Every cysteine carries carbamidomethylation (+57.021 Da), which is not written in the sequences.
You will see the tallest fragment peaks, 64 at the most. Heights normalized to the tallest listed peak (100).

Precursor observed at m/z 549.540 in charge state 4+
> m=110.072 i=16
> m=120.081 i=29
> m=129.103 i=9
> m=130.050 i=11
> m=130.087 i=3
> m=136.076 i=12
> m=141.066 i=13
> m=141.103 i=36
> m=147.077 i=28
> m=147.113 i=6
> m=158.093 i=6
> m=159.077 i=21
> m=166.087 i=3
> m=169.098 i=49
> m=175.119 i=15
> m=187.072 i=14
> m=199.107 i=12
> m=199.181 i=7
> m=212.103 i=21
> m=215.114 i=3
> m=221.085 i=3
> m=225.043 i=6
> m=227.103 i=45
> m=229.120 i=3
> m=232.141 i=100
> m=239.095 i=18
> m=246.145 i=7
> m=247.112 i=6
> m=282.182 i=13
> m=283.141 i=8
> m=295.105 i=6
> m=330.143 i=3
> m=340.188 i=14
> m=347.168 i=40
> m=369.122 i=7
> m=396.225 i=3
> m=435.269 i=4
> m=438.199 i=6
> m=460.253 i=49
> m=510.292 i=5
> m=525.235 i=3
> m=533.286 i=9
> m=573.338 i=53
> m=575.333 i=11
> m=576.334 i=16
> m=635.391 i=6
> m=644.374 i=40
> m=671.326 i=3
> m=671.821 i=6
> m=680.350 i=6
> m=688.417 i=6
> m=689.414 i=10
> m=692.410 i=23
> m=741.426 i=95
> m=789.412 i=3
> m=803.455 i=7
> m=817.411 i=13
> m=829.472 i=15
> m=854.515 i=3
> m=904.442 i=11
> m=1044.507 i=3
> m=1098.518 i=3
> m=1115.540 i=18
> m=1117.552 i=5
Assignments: {"imm H": 110.072, "imm F": 120.081, "a2": 141.103, "y1-NH3": 158.093, "b2": 169.098, "y1": 175.119, "internal-PE-CO": 199.107, "internal-PN": 212.103, "y2-NH3": 215.114, "internal-PE": 227.103, "internal-LD": 229.120, "y2": 232.141, "internal-IPA": 282.182, "b3": 283.141, "y3-NH3": 330.143, "internal-PEI": 340.188, "y3": 347.168, "b4": 396.225, "internal-PNPE": 438.199, "y4": 460.253, "internal-PALLD": 510.292, "b5": 533.286, "y5": 573.338, "y6": 644.374, "b12++": 671.326, "b6": 680.350, "y7": 741.426, "a7": 789.412, "b7": 817.411, "y8": 854.515, "b8": 904.442, "b10-NH3": 1098.518, "b10": 1115.540}
Sequence: APNLHFHSPNPEIPALLDGR (near certain)
Mods: none | Chemical formula: C99H151N29O28 | Monoisotopic mass: 2194.1283 Da | Share of listed intensity explained: 72% | Bonds covered: 16 of 19 | Protein: Fatty acid synthase (FASN, P49327) | Location: 354-373 | Species: Homo sapiens | Residues the ladder does not order: A1-P2, P9-N10, P11-E12

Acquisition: The analysed material came from Homo sapiens. Recorded for this sample: strain: HEK293T; material: cells; method: Q Exactive, data-dependent MS/MS. Which fragmentation method? HCD.